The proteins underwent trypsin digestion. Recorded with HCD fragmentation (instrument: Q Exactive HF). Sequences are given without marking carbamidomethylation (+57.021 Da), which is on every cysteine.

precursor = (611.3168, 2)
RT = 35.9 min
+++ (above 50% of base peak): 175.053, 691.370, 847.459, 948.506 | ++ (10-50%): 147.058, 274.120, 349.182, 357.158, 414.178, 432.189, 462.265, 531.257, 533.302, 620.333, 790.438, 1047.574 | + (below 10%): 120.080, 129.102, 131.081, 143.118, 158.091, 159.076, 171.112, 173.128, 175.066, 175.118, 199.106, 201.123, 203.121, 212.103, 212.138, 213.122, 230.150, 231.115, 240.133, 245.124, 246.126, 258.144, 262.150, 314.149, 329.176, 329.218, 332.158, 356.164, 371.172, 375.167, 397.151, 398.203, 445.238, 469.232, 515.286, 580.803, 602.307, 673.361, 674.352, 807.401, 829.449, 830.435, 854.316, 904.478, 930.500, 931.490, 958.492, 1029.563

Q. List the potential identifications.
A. (+43.01)-MVTGVASALSSR
Probability correct: 90%

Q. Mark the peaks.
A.
ion	m/z
int(TG-CO)	131.08
int(VA-CO)	143.12
a1+	147.06
y1-NH3+	158.09
int(TG)	159.08
int(VA)	171.11
int(VT-CO)	173.13
b1+	175.05
y1+	175.12
int(VT)	201.12
int(VTG-H2O)	240.13
y2-NH3+	245.12
a2+	246.13
int(VTG)	258.14
y2+	262.15
b2+	274.12
y3-NH3+	332.16
y3+	349.18
b3-H2O+	357.16
b3+	375.17
b4-H2O+	414.18
b4+	432.19
y4-NH3+	445.24
y4+	462.27
y5-H2O+	515.29
b5+	531.26
y5+	533.30
y6+	620.33
y7-H2O+	673.36
y7+	691.37
y8+	790.44
y9-H2O+	829.45
y9-NH3+	830.44
y9+	847.46
y10-H2O+	930.50
y10+	948.51
y11-H2O+	1029.56
y11+	1047.57

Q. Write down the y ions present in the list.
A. y1, y2, y3, y4, y5, y6, y7, y8, y9, y10 and y11.

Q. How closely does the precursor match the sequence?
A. The theoretical value, m/z 611.3164, yields a relative error of +0.6 ppm.